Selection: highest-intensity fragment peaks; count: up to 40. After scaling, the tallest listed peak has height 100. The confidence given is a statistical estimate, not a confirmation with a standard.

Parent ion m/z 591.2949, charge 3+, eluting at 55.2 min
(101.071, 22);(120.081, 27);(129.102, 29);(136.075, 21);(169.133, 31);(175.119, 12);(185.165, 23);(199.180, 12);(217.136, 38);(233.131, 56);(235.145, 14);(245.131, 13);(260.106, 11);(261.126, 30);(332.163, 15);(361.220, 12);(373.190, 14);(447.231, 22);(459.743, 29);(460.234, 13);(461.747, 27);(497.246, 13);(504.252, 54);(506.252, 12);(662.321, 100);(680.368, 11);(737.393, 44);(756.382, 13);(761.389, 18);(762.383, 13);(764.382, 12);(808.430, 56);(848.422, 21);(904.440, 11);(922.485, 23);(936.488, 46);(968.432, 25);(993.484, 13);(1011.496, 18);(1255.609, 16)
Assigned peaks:
120.081  imm(F)
136.075  imm(Y)
175.119  y1
233.131  a2
261.126  b2
332.163  b3
447.231  y5
497.246  b9-H2O++
504.252  y6
506.252  b9++
662.321  y8
756.382  y16++
761.389  y9
848.422  y10
993.484  b9-H2O
1011.496  b9
1255.609  y13
ID: M(ox)LAGKPYFSVASGGGTGR [0.99]
Chemical formula: C77H122N22O24S | Mass error: -5.3 ppm | Explained intensity: 46% | Cleavages seen: 9 of 17 | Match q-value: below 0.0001 | Order taken from the database: M1-L2, G4-K5, P6-F8, A11-S12, G14-G17

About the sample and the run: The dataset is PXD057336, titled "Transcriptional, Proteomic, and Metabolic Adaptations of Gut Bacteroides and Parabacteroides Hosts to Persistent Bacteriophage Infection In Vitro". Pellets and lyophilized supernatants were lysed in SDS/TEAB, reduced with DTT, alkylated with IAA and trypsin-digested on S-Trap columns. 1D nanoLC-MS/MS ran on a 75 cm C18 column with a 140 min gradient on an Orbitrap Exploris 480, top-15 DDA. Proteins were proteolysed with trypsin. Note that the data were acquired on Orbitrap Exploris 480 with HCD fragmentation.